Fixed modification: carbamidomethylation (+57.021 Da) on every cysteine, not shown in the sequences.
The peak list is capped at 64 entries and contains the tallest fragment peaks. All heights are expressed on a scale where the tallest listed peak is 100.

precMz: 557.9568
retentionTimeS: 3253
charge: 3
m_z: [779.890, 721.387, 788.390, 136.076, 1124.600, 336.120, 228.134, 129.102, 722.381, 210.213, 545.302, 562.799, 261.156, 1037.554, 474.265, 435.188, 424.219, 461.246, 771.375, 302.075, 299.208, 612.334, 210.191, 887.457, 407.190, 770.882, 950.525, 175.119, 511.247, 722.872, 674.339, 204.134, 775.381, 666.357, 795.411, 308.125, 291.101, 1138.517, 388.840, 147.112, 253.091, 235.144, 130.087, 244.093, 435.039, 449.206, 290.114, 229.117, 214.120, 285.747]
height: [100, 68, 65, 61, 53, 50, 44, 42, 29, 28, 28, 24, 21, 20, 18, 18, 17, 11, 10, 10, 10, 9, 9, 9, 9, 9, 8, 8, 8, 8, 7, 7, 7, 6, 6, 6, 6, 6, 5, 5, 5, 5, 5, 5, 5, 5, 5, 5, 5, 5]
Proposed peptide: IN[Deamidated]GYVSSTKPLSYGGK
P(correct): 95%
Close rivals: -
Molecular formula: C75H118N18O25; Monoisotopic mass: 1670.8516 Da; Precursor error: -1.8 ppm; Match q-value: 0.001; Source protein: Aminopeptidase (BSQ49_02195, A0A3Q8CCB8); Position in protein: 262-277; Species: Liquorilactobacillus hordei; Measured neutral mass: 1670.849 Da
Annotation: 129.102 (y1-H2O), 130.087 (y1-NH3), 136.076 (immonium Y), 147.112 (y1), 204.134 (y2), 229.117 (b2), 261.156 (y3), 290.114 (internal-SYG-H2O), 308.125 (internal-SYG), 336.120 (internal-N[Deamidated]GY), 407.190 (y4-NH3), 424.219 (y4), 435.188 (internal-N[Deamidated]GYV), 449.206 (b4), 511.247 (y5), 562.799 (y11++), 612.334 (y12++), 721.387 (y7), 722.381 (y14++), 770.882 (y15-H2O++), 771.375 (y15-NH3++), 779.890 (y15++), 950.525 (y9), 1037.554 (y10), 1124.600 (y11)

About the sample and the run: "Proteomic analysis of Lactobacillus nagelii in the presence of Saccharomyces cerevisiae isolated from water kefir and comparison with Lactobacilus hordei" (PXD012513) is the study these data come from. The protein sample was treated with trypsin for digestion. Fragmentation: HCD; instrument: Q Exactive HF.